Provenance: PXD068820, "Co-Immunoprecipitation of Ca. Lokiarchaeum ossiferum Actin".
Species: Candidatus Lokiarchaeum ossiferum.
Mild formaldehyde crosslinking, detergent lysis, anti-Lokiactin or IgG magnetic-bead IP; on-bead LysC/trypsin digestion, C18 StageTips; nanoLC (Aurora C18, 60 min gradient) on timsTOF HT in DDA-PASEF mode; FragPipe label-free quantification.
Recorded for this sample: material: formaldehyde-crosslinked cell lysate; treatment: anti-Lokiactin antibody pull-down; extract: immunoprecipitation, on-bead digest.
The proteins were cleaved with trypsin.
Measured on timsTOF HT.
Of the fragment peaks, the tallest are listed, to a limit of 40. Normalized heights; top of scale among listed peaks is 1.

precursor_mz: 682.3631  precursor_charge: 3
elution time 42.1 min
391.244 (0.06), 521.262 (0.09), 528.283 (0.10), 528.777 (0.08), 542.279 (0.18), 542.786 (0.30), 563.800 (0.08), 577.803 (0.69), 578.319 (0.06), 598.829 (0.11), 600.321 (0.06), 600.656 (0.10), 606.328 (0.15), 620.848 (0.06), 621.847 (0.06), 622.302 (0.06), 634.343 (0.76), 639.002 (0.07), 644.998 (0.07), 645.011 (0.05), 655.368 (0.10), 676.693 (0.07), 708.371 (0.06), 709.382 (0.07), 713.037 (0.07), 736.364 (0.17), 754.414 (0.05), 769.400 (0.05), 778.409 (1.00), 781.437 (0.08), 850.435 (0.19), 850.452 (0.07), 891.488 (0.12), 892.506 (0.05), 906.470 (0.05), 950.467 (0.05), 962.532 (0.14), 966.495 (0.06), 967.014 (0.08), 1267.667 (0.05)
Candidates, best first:
* IDQEHLLPHAIPGNYISK, probability 90%
Modifications: none
Formula: C93H145N25O27
Calculated monoisotopic mass: 2044.0742 Da
Matched intensity: 64%
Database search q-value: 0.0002
Observed mass: 2044.067 Da
Residues the ladder does not order: D2-L6, P8-H9, P12-I16, S17-K18
Matched peaks:
778.409: y7
634.343: b11(2+)
577.803: b10(2+)
542.279: b9(2+)
736.364: b6
606.328: y5-H2O
962.532: y9
891.488: y8
598.829: y11(2+)
655.368: y12(2+)
676.693: parent-NH3(3+)
966.495: y17(2+)
708.371: a6
906.470: b16(2+)
1267.667: b11